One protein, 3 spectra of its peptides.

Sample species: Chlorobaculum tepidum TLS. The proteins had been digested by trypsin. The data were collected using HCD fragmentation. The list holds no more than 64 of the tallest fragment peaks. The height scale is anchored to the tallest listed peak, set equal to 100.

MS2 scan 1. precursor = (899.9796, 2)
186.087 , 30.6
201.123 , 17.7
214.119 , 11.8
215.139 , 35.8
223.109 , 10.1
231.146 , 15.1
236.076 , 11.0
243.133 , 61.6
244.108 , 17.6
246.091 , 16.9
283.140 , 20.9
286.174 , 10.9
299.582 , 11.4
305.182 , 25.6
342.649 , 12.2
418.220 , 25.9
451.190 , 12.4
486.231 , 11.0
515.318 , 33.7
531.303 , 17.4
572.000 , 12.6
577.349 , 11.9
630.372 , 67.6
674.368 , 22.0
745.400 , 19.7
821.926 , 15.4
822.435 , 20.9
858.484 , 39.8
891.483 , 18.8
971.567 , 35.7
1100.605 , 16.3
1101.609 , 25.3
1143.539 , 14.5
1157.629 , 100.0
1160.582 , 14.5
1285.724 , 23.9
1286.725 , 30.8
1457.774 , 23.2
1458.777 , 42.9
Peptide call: GVGQGDKGEIIDVIGWR (0.99)
Explained peaks: {"int(GQ)": 186.087, "b3": 214.119, "int(EI-28)": 215.139, "int(EI)": 243.133, "int(GW)": 244.108, "y3": 418.220, "y4": 531.303, "y5": 630.372, "y6": 745.400, "y15^2": 821.926, "y15^2 isotope": 822.435, "y7": 858.484, "y8": 971.567, "y9": 1100.605, "y10": 1157.629, "y11": 1285.724, "y11 isotope": 1286.725, "y13": 1457.774}

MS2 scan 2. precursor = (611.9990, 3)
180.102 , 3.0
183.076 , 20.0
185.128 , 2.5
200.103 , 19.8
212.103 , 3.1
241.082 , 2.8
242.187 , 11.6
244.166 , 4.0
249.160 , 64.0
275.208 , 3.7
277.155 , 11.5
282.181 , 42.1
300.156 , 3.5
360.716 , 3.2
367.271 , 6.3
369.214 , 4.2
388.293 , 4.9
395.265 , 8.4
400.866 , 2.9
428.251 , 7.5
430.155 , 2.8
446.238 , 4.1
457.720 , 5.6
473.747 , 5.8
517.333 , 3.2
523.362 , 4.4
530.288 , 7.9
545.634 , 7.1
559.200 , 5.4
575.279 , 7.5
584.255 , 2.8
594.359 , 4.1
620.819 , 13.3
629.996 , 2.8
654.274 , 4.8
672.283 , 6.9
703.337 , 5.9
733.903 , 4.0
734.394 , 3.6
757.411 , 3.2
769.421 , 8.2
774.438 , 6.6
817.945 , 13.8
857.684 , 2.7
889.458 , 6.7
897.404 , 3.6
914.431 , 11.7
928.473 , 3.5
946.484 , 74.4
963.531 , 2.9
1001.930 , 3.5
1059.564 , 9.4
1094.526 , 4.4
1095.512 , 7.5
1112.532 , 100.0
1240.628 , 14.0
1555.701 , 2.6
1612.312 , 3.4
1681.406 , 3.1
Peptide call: AQPALLKPTPNQEEAAR (0.99)
Explained peaks: {"b2-17": 183.076, "int(AL)": 185.128, "b2": 200.103, "int(PN)": 212.103, "int(LK)": 242.187, "int(PAL)": 282.181, "int(PALL)": 395.265, "y4": 446.238, "y8^2": 457.720, "int(PALLK)": 523.362, "y15^3": 545.634, "y5": 575.279, "b6": 594.359, "y11^2": 620.819, "y6": 703.337, "y13^2": 733.903, "y14^2": 769.421, "y15^2": 817.945, "y8-17": 897.404, "y8": 914.431, "y10-18": 1094.526, "y10-17": 1095.512, "y10": 1112.532, "y11": 1240.628}

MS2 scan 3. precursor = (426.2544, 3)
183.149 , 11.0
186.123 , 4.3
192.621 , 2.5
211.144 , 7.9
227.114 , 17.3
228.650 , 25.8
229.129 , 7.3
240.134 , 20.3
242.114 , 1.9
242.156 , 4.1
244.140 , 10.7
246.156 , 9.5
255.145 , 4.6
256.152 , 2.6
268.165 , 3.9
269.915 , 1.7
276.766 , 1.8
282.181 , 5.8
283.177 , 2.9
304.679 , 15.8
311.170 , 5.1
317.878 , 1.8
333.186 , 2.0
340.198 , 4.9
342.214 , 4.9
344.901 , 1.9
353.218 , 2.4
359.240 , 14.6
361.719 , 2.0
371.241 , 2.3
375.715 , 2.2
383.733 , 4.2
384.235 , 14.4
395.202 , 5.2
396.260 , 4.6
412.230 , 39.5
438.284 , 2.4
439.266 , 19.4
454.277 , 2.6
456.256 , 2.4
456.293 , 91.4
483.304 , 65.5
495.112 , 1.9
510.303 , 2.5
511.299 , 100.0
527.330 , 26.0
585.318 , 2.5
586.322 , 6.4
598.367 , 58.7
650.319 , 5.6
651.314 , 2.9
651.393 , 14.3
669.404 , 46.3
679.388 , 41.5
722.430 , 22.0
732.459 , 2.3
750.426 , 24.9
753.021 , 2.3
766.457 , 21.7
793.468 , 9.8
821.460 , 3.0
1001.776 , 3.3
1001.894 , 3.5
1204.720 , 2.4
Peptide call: SRPAVPAAAPLAR (0.99)
Explained peaks: {"int(PL-28)": 183.149, "int(PL)": 211.144, "b2-17": 227.114, "y4^2": 228.650, "y2-17": 229.129, "int(PAA)": 240.134, "b2": 244.140, "y2": 246.156, "b5^2": 256.152, "int(PAV)": 268.165, "int(APL)": 282.181, "b6^2": 304.679, "int(PAAA)": 311.170, "b7^2": 340.198, "y3-17": 342.214, "int(AAPL)": 353.218, "y3": 359.240, "b8^2": 375.715, "y8^2": 383.733, "a4": 384.235, "b4-17": 395.202, "b4": 412.230, "y4-18": 438.284, "y4-17": 439.266, "y4": 456.293, "a5": 483.304, "y5-17": 510.303, "b5": 511.299, "y5": 527.330, "y6": 598.367, "a7": 651.393, "y7": 669.404, "b7": 679.388, "a8": 722.430, "b8": 750.426, "y8": 766.457, "a9": 793.468, "b9": 821.460}

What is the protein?
Carboxyl-terminal protease (prc, Q8KDJ6).

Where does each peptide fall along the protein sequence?
AQPALLKPTPNQEEAAR (8-24), GVGQGDKGEIIDVIGWR (265-281), SRPAVPAAAPLAR (653-665).

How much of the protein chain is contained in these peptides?
Together they cover 47 out of 675 residues (7%).